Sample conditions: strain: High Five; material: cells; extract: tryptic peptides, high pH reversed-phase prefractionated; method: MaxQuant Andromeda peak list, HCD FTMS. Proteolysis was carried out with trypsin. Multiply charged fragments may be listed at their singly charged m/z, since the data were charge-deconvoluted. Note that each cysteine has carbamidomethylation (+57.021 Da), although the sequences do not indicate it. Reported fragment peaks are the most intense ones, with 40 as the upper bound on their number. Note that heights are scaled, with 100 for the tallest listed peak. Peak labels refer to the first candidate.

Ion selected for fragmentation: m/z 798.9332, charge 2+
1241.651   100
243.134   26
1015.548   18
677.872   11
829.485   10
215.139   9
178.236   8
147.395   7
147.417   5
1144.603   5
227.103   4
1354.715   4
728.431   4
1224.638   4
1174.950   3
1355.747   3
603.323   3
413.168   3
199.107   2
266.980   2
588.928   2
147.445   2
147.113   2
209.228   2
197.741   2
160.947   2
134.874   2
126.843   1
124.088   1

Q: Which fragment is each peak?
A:
147.11	y1
728.43	y7
829.49	y8
1015.55	y10
1144.60	y11
1241.65	y12
1354.72	y13
677.87	y13^2
243.13	b2
1224.64	y12-17
215.14	a2
199.11	int. PE-28
227.10	int. PE
413.17	int. PEGE

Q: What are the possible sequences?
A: LELPEGETGPSAIRK
Confidence in the match: confident
Competing matches: none in contention